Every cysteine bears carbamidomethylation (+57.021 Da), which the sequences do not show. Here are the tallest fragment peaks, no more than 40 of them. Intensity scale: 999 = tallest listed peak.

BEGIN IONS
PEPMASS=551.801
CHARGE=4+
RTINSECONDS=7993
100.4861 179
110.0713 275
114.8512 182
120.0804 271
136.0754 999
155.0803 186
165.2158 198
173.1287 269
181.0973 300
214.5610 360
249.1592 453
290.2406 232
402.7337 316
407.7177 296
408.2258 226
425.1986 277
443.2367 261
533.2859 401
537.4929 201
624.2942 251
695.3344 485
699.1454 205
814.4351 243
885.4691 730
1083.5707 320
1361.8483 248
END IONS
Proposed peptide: RHPFLYAPTILSLAAQYDK 90%
Modifications: none; Monoisotopic mass: 2203.1790 Da; Backbone bonds with an ion: 6 of 18; Protein: Alpha-fetoprotein (AFP, Q8MJ76); Location: 169-187; Species: Sus scrofa
Interpreted peaks: {"imm. H": 110.0713, "imm. F": 120.0804, "imm. Y": 136.0754, "b6^2": 407.7177, "y3": 425.1986, "b7^2": 443.2367, "b9-H2O^2": 533.2859, "y5": 624.2942, "y6": 695.3344, "b6": 814.4351, "b7": 885.4691, "b9": 1083.5707}

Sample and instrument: The sample under study is from Sus scrofa domesticus. Protein digestion was performed with trypsin. Data were collected with HCD fragmentation on Q Exactive HF.